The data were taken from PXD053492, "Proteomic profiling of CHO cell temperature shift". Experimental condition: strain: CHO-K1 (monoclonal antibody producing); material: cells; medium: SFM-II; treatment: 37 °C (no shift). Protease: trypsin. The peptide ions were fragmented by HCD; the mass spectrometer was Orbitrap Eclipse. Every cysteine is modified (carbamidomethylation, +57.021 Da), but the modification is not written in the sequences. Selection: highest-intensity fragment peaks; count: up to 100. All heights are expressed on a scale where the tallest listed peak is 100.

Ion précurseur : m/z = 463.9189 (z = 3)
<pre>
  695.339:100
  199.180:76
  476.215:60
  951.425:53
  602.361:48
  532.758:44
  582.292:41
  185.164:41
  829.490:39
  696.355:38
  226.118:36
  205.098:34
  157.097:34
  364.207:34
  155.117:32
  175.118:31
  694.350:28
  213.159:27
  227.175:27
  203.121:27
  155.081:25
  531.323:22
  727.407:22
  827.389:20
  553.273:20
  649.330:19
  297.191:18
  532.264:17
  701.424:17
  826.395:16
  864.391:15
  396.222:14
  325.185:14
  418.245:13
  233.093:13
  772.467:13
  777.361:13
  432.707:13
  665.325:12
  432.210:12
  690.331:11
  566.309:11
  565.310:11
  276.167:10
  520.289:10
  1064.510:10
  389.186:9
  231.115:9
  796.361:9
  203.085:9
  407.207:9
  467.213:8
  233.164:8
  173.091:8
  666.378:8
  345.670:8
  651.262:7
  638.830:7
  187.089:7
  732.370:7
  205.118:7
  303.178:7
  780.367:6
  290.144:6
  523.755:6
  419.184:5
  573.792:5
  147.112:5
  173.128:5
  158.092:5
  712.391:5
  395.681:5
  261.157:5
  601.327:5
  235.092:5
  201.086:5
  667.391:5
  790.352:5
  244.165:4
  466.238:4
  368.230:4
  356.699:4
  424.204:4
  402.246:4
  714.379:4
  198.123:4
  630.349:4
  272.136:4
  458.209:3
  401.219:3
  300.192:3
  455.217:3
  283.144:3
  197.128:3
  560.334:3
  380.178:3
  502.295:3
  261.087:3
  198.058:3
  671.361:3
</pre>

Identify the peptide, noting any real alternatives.
IIVLSSSHSYQR
ID confidence: confident, 99%
Next best: none

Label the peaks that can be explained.
175.12 (y1), 303.18 (y2), 466.24 (y3), 553.27 (y4), 690.33 (y5), 345.67 (y5(2+)), 777.36 (y6), 389.19 (y6(2+)), 864.39 (y7), 951.43 (y8), 476.22 (y8(2+)), 1064.51 (y9), 532.76 (y9(2+)), 582.29 (y10(2+)), 638.83 (y11(2+)), 227.18 (b2), 158.09 (y1-NH3), 380.18 (y6-H2O(2+)), 467.21 (y8-H2O(2+)), 523.76 (y9-H2O(2+)), 199.18 (a2), 300.19 (internal VLS)

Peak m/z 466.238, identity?
m/z 466.238 represents y3, namely the last 3 residues (YQR), charge 1+.

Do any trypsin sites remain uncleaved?
None were missed.

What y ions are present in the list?
y1, y2, y3, y4, y5, y6, y7, y8, y9, y10 and y11.